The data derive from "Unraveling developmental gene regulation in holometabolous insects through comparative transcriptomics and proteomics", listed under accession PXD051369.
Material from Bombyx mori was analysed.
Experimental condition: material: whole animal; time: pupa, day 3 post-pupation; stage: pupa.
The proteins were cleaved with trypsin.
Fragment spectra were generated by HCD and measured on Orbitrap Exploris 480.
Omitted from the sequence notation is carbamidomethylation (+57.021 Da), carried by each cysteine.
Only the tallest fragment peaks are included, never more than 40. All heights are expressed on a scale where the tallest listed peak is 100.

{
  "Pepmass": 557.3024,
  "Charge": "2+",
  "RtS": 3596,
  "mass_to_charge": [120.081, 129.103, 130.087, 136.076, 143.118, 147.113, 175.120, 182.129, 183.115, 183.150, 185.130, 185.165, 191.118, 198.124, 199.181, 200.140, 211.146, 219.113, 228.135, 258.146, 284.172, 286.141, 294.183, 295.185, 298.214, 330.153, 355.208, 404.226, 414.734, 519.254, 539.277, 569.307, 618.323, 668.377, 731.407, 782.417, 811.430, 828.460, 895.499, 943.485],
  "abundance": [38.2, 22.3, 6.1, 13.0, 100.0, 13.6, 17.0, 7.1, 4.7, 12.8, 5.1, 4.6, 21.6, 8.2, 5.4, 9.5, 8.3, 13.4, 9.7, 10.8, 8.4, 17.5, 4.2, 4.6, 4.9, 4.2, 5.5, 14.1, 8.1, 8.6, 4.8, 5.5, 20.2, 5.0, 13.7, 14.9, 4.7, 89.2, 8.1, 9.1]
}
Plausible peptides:
  AFINVDVAHK (confidence 90%)
Precursor error: -6.8 ppm | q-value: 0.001 | Observed mass: 1112.590 Da | Residues the ladder does not order: A1-F2, D6-V7
Ion assignments:
immonium F	120.08
y1-18	129.10
a2	191.12
int. DVA	286.14
y7	782.42
y1	147.11
b2	219.11
y2	284.17
y8	895.50
y1-17	130.09
y3	355.21
y5	569.31
y6	668.38